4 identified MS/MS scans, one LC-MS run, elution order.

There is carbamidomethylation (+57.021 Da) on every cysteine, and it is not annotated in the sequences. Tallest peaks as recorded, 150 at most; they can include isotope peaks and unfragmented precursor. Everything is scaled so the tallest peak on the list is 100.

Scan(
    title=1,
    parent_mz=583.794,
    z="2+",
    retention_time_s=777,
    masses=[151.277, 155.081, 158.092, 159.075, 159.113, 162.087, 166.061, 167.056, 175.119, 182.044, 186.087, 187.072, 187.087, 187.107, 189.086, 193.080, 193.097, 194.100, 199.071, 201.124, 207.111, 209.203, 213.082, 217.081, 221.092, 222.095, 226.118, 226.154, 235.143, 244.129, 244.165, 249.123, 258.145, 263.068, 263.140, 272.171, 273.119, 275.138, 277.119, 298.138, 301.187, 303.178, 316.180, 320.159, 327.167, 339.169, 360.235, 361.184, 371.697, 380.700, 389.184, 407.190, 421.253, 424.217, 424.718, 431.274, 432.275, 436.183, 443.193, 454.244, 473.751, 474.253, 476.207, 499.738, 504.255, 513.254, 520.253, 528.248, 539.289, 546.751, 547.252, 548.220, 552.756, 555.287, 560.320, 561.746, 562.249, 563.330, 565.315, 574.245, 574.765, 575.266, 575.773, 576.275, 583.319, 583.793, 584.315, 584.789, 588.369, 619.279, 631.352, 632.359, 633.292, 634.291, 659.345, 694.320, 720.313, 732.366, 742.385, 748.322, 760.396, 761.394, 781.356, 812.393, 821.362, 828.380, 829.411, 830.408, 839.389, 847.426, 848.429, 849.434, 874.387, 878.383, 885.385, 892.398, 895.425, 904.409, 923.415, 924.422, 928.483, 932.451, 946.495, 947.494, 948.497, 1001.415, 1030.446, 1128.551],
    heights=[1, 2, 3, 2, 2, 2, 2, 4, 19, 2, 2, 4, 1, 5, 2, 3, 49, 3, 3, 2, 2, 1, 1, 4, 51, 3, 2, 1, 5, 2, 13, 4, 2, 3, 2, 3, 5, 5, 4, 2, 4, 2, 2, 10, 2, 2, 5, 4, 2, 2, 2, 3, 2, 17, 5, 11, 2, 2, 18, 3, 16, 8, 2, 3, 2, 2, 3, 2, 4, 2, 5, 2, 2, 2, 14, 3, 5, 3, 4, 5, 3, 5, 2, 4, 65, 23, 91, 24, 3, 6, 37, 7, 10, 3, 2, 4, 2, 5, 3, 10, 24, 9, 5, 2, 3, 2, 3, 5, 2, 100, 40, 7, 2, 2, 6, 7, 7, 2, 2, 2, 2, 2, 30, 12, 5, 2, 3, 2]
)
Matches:
* GYVSEAEAGKR	almost certain, 99%
Mods: none
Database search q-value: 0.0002
Peak identities:
| m/z | ion |
|---|---|
| 175.119 | y(1) |
| 360.235 | y(3) |
| 431.274 | y(4) |
| 560.320 | y(5) |
| 631.352 | y(6) |
| 316.180 | y(6)²⁺ |
| 760.396 | y(7) |
| 380.700 | y(7)²⁺ |
| 847.426 | y(8) |
| 424.217 | y(8)²⁺ |
| 946.495 | y(9) |
| 473.751 | y(9)²⁺ |
| 555.287 | y(10)²⁺ |
| 221.092 | b(2) |
| 320.159 | b(3) |
| 407.190 | b(4) |
| 158.092 | y(1)-NH3 |
| 742.385 | y(7)-H2O |
| 371.697 | y(7)-H2O²⁺ |
| 829.411 | y(8)-H2O |
| 928.483 | y(9)-H2O |
| 389.184 | b(4)-H2O |
| 193.097 | a(2) |
| 583.793 | precursor²⁺ |
| 159.113 | int. VS-CO |
| 187.107 | int. VS |
| 189.086 | int. SE-CO |
| 199.071 | int. SE-H2O |
| 217.081 | int. SE |
| 235.143 | int. YV-CO |
| 263.140 | int. YV |
| 194.100 | a(2)+i |
| 222.095 | b(2)+i |
| 424.718 | y(8)²⁺+i |
| 432.275 | y(4)+i |
| 474.253 | y(9)²⁺+i |
| 632.359 | y(6)+i |
| 761.394 | y(7)+i |
| 848.429 | y(8)+i |
| 849.434 | y(8)+2i |
| 947.494 | y(9)+i |
| 948.497 | y(9)+2i |
Further peaks fit a co-eluting peptide: LGIHEDSQNR [z=2] - b(4) 421.253, y(4) 504.255, y(5) 619.279, y(6) 748.322, y(7) 885.385

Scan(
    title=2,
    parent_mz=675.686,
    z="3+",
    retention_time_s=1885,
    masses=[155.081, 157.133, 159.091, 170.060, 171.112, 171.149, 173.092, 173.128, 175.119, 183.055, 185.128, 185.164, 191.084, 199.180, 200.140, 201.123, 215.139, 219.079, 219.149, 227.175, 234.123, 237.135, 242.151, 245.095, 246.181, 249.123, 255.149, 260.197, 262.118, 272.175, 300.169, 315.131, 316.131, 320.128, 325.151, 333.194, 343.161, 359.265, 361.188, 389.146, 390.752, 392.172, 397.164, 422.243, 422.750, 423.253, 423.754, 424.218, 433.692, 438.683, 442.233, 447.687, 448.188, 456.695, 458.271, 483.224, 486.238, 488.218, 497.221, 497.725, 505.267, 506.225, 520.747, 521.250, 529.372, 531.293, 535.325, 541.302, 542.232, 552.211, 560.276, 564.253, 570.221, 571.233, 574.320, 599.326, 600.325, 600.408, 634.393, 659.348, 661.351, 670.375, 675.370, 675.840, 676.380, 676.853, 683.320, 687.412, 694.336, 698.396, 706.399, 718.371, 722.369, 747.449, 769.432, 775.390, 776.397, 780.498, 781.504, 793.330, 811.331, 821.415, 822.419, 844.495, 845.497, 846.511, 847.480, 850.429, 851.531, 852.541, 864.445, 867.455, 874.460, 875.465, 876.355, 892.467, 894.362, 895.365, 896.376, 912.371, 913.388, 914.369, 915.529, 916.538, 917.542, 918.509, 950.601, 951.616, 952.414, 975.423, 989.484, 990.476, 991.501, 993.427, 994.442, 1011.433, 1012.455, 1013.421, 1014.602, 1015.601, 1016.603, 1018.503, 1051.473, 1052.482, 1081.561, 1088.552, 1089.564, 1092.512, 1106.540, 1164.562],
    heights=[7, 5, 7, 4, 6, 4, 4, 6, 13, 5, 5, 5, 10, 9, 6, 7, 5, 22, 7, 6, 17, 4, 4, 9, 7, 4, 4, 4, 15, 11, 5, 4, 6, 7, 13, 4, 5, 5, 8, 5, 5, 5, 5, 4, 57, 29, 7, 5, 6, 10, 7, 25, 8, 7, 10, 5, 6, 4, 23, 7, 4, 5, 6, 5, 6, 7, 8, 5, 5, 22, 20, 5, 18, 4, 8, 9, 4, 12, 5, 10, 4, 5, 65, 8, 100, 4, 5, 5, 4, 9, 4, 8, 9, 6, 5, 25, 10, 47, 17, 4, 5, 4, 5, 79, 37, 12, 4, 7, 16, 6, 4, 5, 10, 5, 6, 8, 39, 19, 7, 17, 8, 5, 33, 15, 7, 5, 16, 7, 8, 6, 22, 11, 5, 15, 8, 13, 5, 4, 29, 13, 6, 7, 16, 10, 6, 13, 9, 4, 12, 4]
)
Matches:
* M[Oxidation]ATSYPSGTVVAPM[Oxidation]AGLLVK	almost certain, 99%
Mods: oxidation on M1 and oxidation on M14
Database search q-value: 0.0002
Peak identities:
| m/z | ion |
|---|---|
| 246.181 | y(2) |
| 359.265 | y(3) |
| 529.372 | y(5) |
| 600.408 | y(6) |
| 747.449 | y(7) |
| 844.495 | y(8) |
| 422.750 | y(8)²⁺ |
| 915.529 | y(9) |
| 458.271 | y(9)²⁺ |
| 1014.602 | y(10) |
| 219.079 | b(2) |
| 320.128 | b(3) |
| 570.221 | b(5) |
| 811.331 | b(8) |
| 912.371 | b(9) |
| 1011.433 | b(10) |
| 780.498 | y(8)-CH4SO |
| 390.752 | y(8)-CH4SO²⁺ |
| 851.531 | y(9)-CH4SO |
| 950.601 | y(10)-CH4SO |
| 155.081 | b(2)-CH4SO |
| 343.161 | b(4)-CH4SO |
| 389.146 | b(4)-H2O |
| 506.225 | b(5)-CH4SO |
| 552.211 | b(5)-H2O |
| 793.330 | b(8)-H2O |
| 894.362 | b(9)-H2O |
| 993.427 | b(10)-H2O |
| 1092.512 | b(11)-H2O |
| 191.084 | a(2) |
| 542.232 | a(5) |
| 242.151 | int. AGL |
| 316.131 | int. APM[Oxidation] |
| 486.238 | int. PM[Oxidation]AGL |
| 541.302 | int. PSGTVV |
| 599.326 | int. PM[Oxidation]AGLL |
| 423.253 | y(8)²⁺+i |
| 423.754 | y(8)²⁺+2i |
| 600.325 | int. PM[Oxidation]AGLL+i |
| 781.504 | y(8)-CH4SO+i |
| 845.497 | y(8)+i |
| 852.541 | y(9)-CH4SO+i |
| 895.365 | b(9)-H2O+i |
| 896.376 | b(9)-H2O+2i |
| 916.538 | y(9)+i |
| 917.542 | y(9)+2i |
| 1015.601 | y(10)+i |
| 1016.603 | y(10)+2i |

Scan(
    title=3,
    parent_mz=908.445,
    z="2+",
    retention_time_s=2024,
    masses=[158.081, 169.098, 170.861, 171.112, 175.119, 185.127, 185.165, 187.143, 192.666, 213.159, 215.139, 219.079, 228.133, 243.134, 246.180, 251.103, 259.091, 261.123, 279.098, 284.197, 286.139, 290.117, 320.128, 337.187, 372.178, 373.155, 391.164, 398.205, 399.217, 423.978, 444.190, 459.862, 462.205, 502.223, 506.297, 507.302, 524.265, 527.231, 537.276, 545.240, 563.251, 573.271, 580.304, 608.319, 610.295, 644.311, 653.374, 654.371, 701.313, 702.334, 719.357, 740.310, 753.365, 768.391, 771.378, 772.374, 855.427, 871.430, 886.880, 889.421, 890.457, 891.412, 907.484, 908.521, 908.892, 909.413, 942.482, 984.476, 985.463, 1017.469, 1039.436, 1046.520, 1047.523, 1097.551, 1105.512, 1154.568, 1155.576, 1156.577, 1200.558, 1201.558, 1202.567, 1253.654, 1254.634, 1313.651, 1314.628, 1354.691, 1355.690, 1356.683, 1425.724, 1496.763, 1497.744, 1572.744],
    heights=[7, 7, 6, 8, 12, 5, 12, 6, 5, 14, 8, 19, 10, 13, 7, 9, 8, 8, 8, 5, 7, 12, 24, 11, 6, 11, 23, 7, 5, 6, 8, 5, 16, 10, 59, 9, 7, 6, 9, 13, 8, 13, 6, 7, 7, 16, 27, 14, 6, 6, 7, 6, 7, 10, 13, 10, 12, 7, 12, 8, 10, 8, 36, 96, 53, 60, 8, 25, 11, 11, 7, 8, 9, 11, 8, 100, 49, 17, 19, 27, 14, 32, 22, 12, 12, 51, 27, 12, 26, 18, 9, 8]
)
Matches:
* TAM[Oxidation]AATVGIESDFPYVK	almost certain, 99%
Mods: oxidation on M3
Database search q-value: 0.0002
Peak identities:
| m/z | ion |
|---|---|
| 246.180 | y(2) |
| 506.297 | y(4) |
| 653.374 | y(5) |
| 768.391 | y(6) |
| 855.427 | y(7) |
| 984.476 | y(8) |
| 1097.551 | y(9) |
| 1154.568 | y(10) |
| 1253.654 | y(11) |
| 1354.691 | y(12) |
| 1425.724 | y(13) |
| 1496.763 | y(14) |
| 320.128 | b(3) |
| 391.164 | b(4) |
| 462.205 | b(5) |
| 563.251 | b(6) |
| 373.155 | b(4)-H2O |
| 398.205 | b(5)-CH4SO |
| 444.190 | b(5)-H2O |
| 545.240 | b(6)-H2O |
| 644.311 | b(7)-H2O |
| 171.112 | int. GI |
| 215.139 | int. IE-CO |
| 219.079 | int. AM[Oxidation] |
| 243.134 | int. IE |
| 261.123 | int. PY |
| 290.117 | int. AM[Oxidation]A |
| 507.302 | y(4)+i |
| 1155.576 | y(10)+i |
| 1156.577 | y(10)+2i |
| 1355.690 | y(12)+i |
| 1356.683 | y(12)+2i |

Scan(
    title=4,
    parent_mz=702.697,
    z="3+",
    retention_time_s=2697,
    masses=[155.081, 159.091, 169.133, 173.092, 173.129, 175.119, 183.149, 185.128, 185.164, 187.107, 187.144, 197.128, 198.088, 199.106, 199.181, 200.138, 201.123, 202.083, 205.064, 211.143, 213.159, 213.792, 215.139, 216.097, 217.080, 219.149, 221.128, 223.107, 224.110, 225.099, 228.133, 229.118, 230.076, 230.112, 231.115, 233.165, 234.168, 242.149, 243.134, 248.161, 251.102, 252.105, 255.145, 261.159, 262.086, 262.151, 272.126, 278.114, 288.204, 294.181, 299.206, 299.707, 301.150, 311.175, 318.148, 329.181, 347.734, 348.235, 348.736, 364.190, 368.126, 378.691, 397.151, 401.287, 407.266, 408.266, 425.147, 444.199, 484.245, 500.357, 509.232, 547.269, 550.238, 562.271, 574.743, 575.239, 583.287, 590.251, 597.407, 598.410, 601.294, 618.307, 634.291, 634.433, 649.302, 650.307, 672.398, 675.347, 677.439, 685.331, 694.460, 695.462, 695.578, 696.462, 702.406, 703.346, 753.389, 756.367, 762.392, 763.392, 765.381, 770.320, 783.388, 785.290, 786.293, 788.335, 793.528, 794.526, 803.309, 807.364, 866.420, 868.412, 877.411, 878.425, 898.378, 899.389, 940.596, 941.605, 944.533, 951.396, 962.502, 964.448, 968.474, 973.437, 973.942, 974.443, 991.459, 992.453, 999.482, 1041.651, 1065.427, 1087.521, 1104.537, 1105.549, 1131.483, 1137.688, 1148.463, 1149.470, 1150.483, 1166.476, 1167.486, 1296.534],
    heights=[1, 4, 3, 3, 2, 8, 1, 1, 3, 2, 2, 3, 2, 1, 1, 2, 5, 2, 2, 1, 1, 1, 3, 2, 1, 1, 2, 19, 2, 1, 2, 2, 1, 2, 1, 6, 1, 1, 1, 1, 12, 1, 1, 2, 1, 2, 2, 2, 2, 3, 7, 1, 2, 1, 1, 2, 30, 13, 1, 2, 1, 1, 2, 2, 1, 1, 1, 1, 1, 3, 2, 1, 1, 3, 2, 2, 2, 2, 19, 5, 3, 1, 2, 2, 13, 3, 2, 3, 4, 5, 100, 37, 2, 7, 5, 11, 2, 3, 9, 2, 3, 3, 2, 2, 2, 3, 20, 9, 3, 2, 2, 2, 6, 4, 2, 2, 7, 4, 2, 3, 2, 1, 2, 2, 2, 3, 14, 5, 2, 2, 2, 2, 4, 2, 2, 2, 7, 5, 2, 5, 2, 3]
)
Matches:
* SYIGM[Oxidation]GYYNTFVPPVILR	almost certain, 99%
Mods: oxidation on M5
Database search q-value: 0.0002
Peak identities:
| m/z | ion |
|---|---|
| 175.119 | y(1) |
| 288.204 | y(2) |
| 401.287 | y(3) |
| 500.357 | y(4) |
| 597.407 | y(5) |
| 299.206 | y(5)²⁺ |
| 694.460 | y(6) |
| 347.734 | y(6)²⁺ |
| 793.528 | y(7) |
| 940.596 | y(8) |
| 1041.651 | y(9) |
| 251.102 | b(2) |
| 364.190 | b(3) |
| 788.335 | b(7) |
| 951.396 | b(8) |
| 1065.427 | b(9) |
| 1166.476 | b(10) |
| 677.439 | y(6)-NH3 |
| 1137.688 | y(10)-H2O |
| 550.238 | b(5)-H2O |
| 770.320 | b(7)-H2O |
| 1148.463 | b(10)-H2O |
| 1296.534 | b(11)-NH3 |
| 223.107 | a(2) |
| 169.133 | int. VP-CO |
| 185.164 | int. VI-CO |
| 197.128 | int. VP |
| 198.088 | int. NT-H2O |
| 205.064 | int. GM[Oxidation] |
| 213.159 | int. VI |
| 216.097 | int. NT |
| 262.086 | int. GM[Oxidation]G |
| 278.114 | int. YN |
| 294.181 | int. VPP |
| 318.148 | int. IGM[Oxidation] |
| 368.126 | int. M[Oxidation]GY |
| 407.266 | int. PPVI |
| 425.147 | int. GM[Oxidation]GY |
| 224.110 | a(2)+i |
| 252.105 | b(2)+i |
| 299.707 | y(5)²⁺+i |
| 348.235 | y(6)²⁺+i |
| 348.736 | y(6)²⁺+2i |
| 598.410 | y(5)+i |
| 695.462 | y(6)+i |
| 696.462 | y(6)+2i |
| 794.526 | y(7)+i |
| 941.605 | y(8)+i |
| 1149.470 | b(10)-H2O+i |
| 1150.483 | b(10)-H2O+2i |
| 1167.486 | b(10)+i |

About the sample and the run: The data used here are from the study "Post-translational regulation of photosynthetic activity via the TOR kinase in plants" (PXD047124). Material from Nicotiana benthamiana was analysed. Digested with trypsin. Acquired on Q Exactive with HCD.